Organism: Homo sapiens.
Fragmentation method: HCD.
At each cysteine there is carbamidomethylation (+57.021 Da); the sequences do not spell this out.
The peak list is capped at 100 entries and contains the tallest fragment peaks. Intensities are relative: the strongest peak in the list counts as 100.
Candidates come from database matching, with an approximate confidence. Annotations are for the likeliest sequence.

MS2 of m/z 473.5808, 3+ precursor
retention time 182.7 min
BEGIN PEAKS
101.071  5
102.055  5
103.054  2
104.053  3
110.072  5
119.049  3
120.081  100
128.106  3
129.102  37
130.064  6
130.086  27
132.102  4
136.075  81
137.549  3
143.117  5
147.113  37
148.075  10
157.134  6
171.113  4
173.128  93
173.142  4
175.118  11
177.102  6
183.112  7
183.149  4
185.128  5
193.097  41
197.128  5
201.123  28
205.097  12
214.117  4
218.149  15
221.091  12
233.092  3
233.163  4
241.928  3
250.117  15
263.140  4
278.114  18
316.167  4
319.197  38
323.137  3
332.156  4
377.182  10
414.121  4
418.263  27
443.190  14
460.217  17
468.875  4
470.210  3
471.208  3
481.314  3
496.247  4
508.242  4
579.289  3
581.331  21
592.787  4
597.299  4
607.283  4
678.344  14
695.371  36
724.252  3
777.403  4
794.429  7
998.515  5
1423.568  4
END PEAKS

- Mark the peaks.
  147.113 = y1 +K | 218.149 = y2 +A | 319.197 = y3 +T | 418.263 = y4 +V | 581.331 = y5 +Y | 695.371 = y6 +N | 201.123 = b2 +SL | 129.102 = y1-H2O | 130.086 = y1-NH3 | 678.344 = y6-NH3 | 777.403 = y7-NH3 | 183.112 = b2-H2O | 460.217 = b5-H2O | 607.283 = b6-H2O | 173.128 = a2 | 143.117 = int(LG-CO) | 171.113 = int(LG) | 177.102 = int(GF-CO) | 193.097 = int(GY-CO) | 205.097 = int(GF) | 214.117 = int(VN) | 221.091 = int(GY) | 250.117 = int(NY-CO) | 263.140 = int(YV) | 278.114 = int(NY) | 377.182 = int(VNY) | 120.081 = immonium F | 136.075 = immonium Y

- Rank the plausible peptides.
  SLGYGFVNYVTAK - 0.99

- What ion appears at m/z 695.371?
  The identity of the m/z 695.371 peak is y6: the last 6 residues (NYVTAK), charge 1+.